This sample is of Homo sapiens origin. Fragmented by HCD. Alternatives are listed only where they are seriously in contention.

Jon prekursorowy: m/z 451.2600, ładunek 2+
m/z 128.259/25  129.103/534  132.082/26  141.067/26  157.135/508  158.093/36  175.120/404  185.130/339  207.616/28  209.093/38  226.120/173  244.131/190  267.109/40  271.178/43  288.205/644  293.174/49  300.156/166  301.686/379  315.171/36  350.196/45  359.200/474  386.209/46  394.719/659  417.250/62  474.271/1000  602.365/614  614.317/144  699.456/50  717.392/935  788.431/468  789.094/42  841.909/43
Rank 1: LADKGEIR
Estimated confidence: high, 90%
Also possible: none found
Modifications: none; Monoisotopic mass: 900.5029 Da; Precursor error: +2.8 ppm; Explained intensity: 88%; Bond coverage: 7 of 7; Neutral mass: 900.505 Da; Order not fixed by the main ion series: none
Assignments: 474.271 (y4) | 717.392 (y6) | 394.719 (y7²⁺) | 288.205 (y2) | 602.365 (y5) | 157.135 (a2) | 359.200 (y6²⁺) | 788.431 (y7) | 175.120 (y1) | 301.686 (y5²⁺) | 185.130 (b2) | 244.131 (internal DK) | 300.156 (b3) | 614.317 (b6) | 417.250 (y3) | 293.174 (y5-NH3²⁺) | 386.209 (y7-NH3²⁺) | 350.196 (y6-H2O²⁺) | 271.178 (y2-NH3) | 315.171 (internal ADK) | 158.093 (y1-NH3)